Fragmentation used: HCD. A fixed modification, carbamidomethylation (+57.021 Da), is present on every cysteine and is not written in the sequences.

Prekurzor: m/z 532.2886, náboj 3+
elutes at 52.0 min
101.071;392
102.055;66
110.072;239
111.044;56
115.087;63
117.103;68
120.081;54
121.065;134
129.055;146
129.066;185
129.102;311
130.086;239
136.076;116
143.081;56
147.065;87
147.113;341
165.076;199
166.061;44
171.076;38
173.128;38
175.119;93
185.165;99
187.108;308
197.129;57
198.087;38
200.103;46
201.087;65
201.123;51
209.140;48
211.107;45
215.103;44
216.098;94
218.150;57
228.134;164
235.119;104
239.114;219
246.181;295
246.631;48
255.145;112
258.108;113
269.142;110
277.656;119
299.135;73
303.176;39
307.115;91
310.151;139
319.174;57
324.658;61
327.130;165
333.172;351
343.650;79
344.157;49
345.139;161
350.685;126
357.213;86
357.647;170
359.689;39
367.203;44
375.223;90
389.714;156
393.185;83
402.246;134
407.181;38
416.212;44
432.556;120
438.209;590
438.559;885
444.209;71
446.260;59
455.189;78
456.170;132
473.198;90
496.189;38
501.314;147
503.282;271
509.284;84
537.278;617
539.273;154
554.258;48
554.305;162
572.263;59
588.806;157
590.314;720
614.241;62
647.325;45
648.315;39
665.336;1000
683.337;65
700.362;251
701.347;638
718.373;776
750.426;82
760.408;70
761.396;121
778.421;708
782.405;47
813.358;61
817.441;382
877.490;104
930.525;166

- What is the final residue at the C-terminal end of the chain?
  K, that is, lysine.

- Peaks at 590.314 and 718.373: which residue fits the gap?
  The interval measures 128.059 and matches glutamine (Q), residue mass 128.059.

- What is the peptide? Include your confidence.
  * THAQVQLVQSGAEVK | 0.99

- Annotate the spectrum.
  immonium Q (101.071), immonium E (102.055), immonium H (110.072), internal GA (129.066), y1-H2O (129.102), y1-NH3 (130.086), y1 (147.113), internal QS-H2O (198.087), internal AQ (200.103), internal AE (201.087), internal QS (216.098), internal QV (228.134), b2 (239.114), y2 (246.181), internal GAE (258.108), b5 2+ (269.142), b3 (310.151), b6-NH3 2+ (324.658), b6 2+ (333.172), internal QSGA (344.157), internal SGAE (345.139), y7-H2O 2+ (350.685), y3-H2O (357.213), y7 2+ (359.689), y3 (375.223), b7 2+ (389.714), b4 (438.209), y4 (446.260), y5 (503.282), a5 (509.284), b5 (537.278), y6 (590.314), b6-H2O (647.325), b6-NH3 (648.315), b6 (665.336), y7-H2O (700.362), y7-NH3 (701.347), y7 (718.373), a7 (750.426), b7-H2O (760.408), b7-NH3 (761.396), b7 (778.421), y8 (817.441), b8 (877.490), y9 (930.525)